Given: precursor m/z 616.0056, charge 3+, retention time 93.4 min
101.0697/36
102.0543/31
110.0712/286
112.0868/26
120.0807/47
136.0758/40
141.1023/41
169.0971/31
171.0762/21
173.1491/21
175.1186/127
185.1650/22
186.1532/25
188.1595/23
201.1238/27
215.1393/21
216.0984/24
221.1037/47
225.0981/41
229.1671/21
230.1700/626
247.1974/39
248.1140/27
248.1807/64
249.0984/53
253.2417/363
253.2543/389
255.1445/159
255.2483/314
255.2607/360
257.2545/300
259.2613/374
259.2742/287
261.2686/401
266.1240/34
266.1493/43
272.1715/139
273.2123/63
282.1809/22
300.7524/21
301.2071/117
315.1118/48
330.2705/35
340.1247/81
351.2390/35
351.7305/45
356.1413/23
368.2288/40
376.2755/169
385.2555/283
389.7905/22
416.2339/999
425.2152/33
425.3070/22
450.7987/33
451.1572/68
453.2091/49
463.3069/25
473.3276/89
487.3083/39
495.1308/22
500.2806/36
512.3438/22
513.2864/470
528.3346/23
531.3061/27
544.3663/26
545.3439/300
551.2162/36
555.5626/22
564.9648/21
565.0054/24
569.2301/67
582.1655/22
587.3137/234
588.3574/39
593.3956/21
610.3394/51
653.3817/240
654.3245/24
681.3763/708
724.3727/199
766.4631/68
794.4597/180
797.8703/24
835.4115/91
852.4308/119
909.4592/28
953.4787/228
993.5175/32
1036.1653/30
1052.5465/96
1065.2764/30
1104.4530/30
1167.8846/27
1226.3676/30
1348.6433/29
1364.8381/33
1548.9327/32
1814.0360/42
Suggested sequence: (tmt)-ADPPAIVTQHSDLPR 99%
Modified residues: a TMT 6/10/11-plex tag on the N-terminus
Explained intensity: 54%
Bonds covered: 14 of 14
Protein: Nuclear pore complex protein Nup155 (MGAL_10B005995, A0A8B6DAY6)
Position in protein: 469-483
Taxon: Mytilus galloprovincialis
Neutral mass: 1844.995 Da
Stretches of unproven order: none
Ions assigned: imm. Q = 101.0697, imm. H = 110.0712, imm. R-NH3 = 112.0868, internal PA-CO = 141.1023, internal PA = 169.0971, y1 = 175.1186, internal VT = 201.1238, internal HS = 225.0981, tag ion = 230.1700, y2-NH3 = 255.1445, internal QH = 266.1240, internal PPA = 266.1493, y2 = 272.1715, a1 = 273.2123, internal PAI = 282.1809, b1 = 301.2071, internal HSD = 340.1247, y3-NH3 = 368.2288, y3 = 385.2555, b2 = 416.2339, internal HSDL = 453.2091, y4 = 500.2806, b3 = 513.2864, y5 = 587.3137, b4 = 610.3394, a5 = 653.3817, b5 = 681.3763, y6 = 724.3727, a6 = 766.4631, b6 = 794.4597, y7-NH3 = 835.4115, y7 = 852.4308, y8 = 953.4787, y9 = 1052.5465

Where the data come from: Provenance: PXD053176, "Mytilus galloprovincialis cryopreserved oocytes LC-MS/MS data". Taxon: Mytilus galloprovincialis. Conditions of this sample: material: oocytes; multiplexed conditions: seawater control, DMSO 1.5 M, ethylene glycol 1.5 M, each cryoprotectant with flash freezing or monitored slow freezing; fraction: 3. The digestion used trypsin. Instrument of acquisition: LTQ Orbitrap Elite.